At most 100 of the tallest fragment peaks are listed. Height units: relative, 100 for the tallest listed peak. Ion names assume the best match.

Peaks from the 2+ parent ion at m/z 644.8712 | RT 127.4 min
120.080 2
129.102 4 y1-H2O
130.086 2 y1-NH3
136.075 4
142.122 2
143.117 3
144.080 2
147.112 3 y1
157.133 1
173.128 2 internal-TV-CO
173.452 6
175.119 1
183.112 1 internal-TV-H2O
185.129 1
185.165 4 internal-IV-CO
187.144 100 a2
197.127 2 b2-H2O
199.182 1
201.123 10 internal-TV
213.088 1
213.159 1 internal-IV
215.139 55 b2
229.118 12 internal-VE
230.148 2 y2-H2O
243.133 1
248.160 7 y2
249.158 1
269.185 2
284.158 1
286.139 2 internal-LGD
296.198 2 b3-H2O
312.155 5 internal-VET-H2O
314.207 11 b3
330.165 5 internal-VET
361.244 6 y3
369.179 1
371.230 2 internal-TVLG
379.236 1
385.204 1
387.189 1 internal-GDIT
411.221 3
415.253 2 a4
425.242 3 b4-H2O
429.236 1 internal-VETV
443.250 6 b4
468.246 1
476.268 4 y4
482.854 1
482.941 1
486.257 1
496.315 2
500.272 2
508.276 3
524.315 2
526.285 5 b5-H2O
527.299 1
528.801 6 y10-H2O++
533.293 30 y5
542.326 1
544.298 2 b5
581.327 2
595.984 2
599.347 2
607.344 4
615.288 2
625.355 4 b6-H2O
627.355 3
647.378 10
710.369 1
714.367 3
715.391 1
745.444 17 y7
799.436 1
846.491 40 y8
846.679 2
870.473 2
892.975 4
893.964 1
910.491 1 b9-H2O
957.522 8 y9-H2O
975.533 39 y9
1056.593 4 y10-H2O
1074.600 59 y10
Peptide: TIVETVLGDITK, high, 99%
Molecular formula: C57H101N13O20; Share of listed intensity explained: 84%; Bond coverage: 9 of 11; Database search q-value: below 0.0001; Order taken from the database: T1-I2, V6-L7

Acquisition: The peptides result from digestion with trypsin. The instrument used was Orbitrap Fusion.